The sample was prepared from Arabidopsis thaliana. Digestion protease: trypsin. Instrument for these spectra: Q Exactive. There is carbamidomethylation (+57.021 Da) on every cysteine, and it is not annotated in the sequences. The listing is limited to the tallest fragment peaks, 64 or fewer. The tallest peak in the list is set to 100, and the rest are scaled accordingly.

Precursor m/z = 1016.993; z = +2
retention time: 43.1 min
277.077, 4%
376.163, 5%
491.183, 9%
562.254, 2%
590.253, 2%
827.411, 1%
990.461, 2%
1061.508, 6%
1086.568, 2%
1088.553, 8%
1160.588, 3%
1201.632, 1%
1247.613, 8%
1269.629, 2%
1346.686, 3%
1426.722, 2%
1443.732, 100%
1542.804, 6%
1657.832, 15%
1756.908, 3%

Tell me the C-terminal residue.
Arginine, written R.

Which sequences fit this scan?
M[Oxidation]EVDVPVSVAYNFYLDR [almost certain, 99%]

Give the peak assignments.
- 827.411: y6
- 1061.508: y8
- 1160.588: y9
- 1247.613: y10
- 1346.686: y11
- 1443.732: y12
- 1542.804: y13
- 1657.832: y14
- 1756.908: y15
- 491.183: b4
- 590.253: b5
- 1426.722: y12-NH3
- 562.254: a5

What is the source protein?
Polyketide cyclase/dehydrase and lipid transport superfamily protein (At1g02475, Q94K52), residues 83 to 99 (shared; other genes: 3).

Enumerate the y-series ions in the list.
y6, y8, y9, y10, y11, y12, y13, y14 and y15.